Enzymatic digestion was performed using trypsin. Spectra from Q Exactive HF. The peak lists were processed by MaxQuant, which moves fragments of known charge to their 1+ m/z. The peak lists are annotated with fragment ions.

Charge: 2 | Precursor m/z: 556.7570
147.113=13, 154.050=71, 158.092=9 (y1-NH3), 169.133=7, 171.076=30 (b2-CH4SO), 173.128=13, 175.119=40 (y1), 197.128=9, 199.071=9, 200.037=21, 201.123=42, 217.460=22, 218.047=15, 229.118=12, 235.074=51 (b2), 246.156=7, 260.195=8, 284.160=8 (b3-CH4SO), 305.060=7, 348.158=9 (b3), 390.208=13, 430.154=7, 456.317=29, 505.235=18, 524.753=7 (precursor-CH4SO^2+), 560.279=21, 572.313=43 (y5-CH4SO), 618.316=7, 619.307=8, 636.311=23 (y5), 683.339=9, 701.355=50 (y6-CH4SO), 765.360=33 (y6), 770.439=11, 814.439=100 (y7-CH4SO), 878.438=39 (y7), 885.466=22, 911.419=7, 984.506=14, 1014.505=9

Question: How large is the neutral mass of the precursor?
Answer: 1111.499 Da; that is (m/z − 1.00728) times 2.

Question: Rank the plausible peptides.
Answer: SM(ox)LESM(ox)LNR
Confidence in the match: 0.99
Other possibilities: none found

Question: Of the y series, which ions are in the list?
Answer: y1, y5, y6 and y7.